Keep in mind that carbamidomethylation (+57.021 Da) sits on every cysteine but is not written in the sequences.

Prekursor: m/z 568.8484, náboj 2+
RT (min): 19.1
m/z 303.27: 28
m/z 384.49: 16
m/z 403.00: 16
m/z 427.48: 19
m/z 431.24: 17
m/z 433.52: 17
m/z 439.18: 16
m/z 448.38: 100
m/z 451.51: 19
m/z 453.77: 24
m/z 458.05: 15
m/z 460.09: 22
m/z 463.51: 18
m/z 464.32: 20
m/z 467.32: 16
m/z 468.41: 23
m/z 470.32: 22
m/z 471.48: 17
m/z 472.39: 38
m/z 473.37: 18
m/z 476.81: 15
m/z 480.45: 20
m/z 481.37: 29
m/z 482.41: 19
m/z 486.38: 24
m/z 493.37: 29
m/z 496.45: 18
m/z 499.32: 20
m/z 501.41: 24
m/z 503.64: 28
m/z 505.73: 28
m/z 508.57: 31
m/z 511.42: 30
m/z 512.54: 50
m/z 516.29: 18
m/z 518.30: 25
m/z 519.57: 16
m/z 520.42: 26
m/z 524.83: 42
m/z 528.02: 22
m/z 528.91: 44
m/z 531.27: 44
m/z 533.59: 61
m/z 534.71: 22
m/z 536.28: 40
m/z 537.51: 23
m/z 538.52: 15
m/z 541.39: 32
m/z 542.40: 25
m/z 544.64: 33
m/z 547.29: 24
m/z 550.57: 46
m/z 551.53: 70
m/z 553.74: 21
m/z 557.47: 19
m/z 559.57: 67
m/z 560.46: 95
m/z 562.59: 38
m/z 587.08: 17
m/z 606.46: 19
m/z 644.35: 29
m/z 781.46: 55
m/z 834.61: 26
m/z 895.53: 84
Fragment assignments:
  303.27 y2 +KR
  531.27 y4 +VE
  644.35 y5 +L
  781.46 y6 +H
  895.53 y7 +N
  448.38 y7++
  512.54 y8++ +K
  493.37 b4
  606.46 b5 +L
  834.61 b7 +VE
  559.57 p-H2O++
Shortlist:
1) LKNHLVEKR: firm, 99%
Modifications: none
Mass error: -0.3 ppm
Share of listed intensity explained: 27%
Cleavages seen: 6 of 8
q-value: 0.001
Neutral mass: 1135.682 Da

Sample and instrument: Cell pellet bead-beaten in RIPA buffer; proteins separated on 3-8% Tris-acetate gel, silver-stained, sliced by size range, reduced, alkylated, trypsin-digested in gel; nanoLC-MS/MS on Orbitrap Fusion Lumos. Conditions of this sample: run type: fraction series; organism: Candidatus Nanohaloarchaeum antarcticus with Halorubrum lacusprofundi (enrichment co-culture); material: cells (whole cell protein extract); extract: SDS-PAGE gel slice, in-gel trypsin digest; fraction: gel slice below 52 kDa. Proteins were cut into peptides with trypsin. Mass spectrometer: Orbitrap Fusion Lumos. Expect fragment mass errors of up to 0.5 m/z.